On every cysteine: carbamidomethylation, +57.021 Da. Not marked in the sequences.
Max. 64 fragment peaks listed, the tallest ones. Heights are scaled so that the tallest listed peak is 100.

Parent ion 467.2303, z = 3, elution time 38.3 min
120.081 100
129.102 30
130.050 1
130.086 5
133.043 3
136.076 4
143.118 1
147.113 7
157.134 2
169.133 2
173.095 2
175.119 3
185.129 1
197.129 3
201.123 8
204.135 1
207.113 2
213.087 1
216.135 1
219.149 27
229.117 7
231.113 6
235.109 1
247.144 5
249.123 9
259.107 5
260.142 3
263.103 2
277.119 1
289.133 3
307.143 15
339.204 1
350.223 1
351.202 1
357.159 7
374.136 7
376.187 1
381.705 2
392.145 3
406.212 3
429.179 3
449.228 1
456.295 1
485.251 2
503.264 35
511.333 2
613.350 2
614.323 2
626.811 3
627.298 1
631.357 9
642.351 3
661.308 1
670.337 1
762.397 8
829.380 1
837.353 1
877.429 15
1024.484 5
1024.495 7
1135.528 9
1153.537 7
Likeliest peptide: FVEFDMKPVCK - secure
Monoisotopic mass: 1398.6676 Da
Precursor mass error: +1.1 ppm
Explained intensity: 87%
Cleavages seen: 10 of 10
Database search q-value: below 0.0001
Observed mass: 1398.669 Da
Order taken from the database: none
Annotation:
120.081 100 imm F
129.102 30 y1-H2O
130.050 1 n/a
130.086 5 y1-NH3
133.043 3 imm C(cam)
136.076 4 n/a
143.118 1 n/a
147.113 7 y1
157.134 2 n/a
169.133 2 int(PV-CO)
173.095 2 n/a
175.119 3 n/a
185.129 1 n/a
197.129 3 int(PV)
201.123 8 int(VE-CO)
204.135 1 n/a
207.113 2 n/a
213.087 1 n/a
216.135 1 n/a
219.149 27 a2
229.117 7 int(VE)
231.113 6 n/a
235.109 1 int(FD-CO)
247.144 5 b2
249.123 9 int(EF-CO)
259.107 5 int(EF-H2O)
260.142 3 int(MK)
263.103 2 int(FD)
277.119 1 int(EF)
289.133 3 y2-H2O
307.143 15 y2
339.204 1 n/a
350.223 1 n/a
351.202 1 n/a
357.159 7 int(PVC)
374.136 7 int(EFD-H2O)
376.187 1 b3
381.705 2 y6^2+
392.145 3 int(EFD)
406.212 3 y3
429.179 3 n/a
449.228 1 n/a
456.295 1 n/a
485.251 2 y4-H2O
503.264 35 y4
511.333 2 n/a
613.350 2 n/a
614.323 2 n/a
626.811 3 y10^2+
627.298 1 n/a
631.357 9 y5
642.351 3 n/a
661.308 1 n/a
670.337 1 n/a
762.397 8 y6
829.380 1 n/a
837.353 1 n/a
877.429 15 y7
1024.484 5 n/a
1024.495 7 y8
1135.528 9 y9-H2O
1153.537 7 y9

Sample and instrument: Organism: Homo sapiens. Experimental condition: material: laser-microdissected glomeruli (FFPE kidney biopsy). Enzymatic digestion was performed using trypsin.